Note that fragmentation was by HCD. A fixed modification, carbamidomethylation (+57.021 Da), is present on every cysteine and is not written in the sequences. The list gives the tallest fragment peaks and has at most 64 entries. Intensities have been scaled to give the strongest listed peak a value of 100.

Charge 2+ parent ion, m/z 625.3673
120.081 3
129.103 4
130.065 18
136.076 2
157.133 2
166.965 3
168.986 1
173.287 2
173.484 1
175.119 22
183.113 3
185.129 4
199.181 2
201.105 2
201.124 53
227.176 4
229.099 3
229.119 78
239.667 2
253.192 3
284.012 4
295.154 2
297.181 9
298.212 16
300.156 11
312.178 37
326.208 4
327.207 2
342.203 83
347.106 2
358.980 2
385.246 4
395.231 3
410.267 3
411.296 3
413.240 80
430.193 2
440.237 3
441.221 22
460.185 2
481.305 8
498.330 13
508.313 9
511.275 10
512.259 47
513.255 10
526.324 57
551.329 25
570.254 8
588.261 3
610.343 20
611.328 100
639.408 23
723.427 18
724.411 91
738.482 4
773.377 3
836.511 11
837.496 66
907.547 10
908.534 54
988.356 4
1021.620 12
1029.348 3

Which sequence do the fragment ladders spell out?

The precursor has m/z 625.3673 and charge 2+, which gives a neutral mass of 1248.720 Da.

The y series goes from the C-terminus, and its starting value is water plus a proton (19.018):
y1 175.119: +156.101 = R
y2 312.178: +137.059 = H
y3 441.221: +129.043 = possibly E
y4 512.259: +71.038 = A
y5 611.328: +99.069 = V
y6 724.411: +113.083 = L/I
y7 837.496: +113.085 = L/I
y8 908.534: +71.038 = A
y9 1021.620: +113.086 = L/I
Gap from the last y ion to MH+: 228.11 = tentatively D + L/I, or E + V, or M + P, order unknown

b-ion series, N-terminus onward, starting at 1.007 (a proton):
b2 229.119: +228.112 = tentatively D + L/I, or E + V, or M + P, order unknown
b3 342.203: +113.084 = L/I
b4 413.240: +71.037 = A
b5 526.324: +113.084 = L/I
b6 639.408: +113.084 = L/I
b7 738.482: +99.074 = V

From these steps alone: <228.112>LALLVA<129.043>HR. L = Leu or Ile.

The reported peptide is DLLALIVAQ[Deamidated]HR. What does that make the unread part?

The gap of 228.112 is DL, calculated 228.111.
The gap of 129.043 is Q[Deamidated], calculated 129.043.
Total: 1248.719 Da calculated, 1248.720 Da from the precursor.

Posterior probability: 0.99
Peak labels:
internal LA-CO	157.13
y1	175.12
internal LA	185.13
internal LL-CO	199.18
a2	201.12
internal LL	227.18
b2	229.12
y2-NH3	295.15
internal LLA	298.21
internal VAQ[Deamidated]	300.16
y2	312.18
b3	342.20
a4	385.25
b4-H2O	395.23
internal LLAL	411.30
b4	413.24
y3	441.22
a5	498.33
b5-H2O	508.31
y4	512.26
b5	526.32
y5	611.33
b6	639.41
y6	724.41
b7	738.48
y7	837.50
y8	908.53
y9	1021.62